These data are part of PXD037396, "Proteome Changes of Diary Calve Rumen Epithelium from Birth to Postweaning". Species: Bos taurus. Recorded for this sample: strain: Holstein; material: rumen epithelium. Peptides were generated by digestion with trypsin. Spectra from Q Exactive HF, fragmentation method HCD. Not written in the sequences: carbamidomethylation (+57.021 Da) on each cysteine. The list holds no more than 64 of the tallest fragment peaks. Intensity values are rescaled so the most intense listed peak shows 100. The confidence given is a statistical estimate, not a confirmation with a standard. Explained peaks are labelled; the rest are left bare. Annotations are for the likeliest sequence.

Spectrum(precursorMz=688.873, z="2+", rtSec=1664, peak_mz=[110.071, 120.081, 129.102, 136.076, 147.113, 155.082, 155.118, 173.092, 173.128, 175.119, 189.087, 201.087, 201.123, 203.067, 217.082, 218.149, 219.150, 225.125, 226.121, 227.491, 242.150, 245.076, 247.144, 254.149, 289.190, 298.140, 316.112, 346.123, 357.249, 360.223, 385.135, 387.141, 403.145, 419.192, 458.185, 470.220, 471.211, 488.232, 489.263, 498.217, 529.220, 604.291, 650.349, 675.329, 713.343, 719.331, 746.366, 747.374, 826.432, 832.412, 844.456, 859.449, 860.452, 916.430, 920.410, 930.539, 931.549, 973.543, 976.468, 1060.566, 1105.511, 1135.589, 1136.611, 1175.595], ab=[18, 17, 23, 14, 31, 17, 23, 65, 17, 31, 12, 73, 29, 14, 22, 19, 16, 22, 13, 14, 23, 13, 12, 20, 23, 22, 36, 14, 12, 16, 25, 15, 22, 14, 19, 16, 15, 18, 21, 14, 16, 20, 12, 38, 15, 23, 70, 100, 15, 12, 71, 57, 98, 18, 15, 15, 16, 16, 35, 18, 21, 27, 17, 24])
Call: no peptide assigned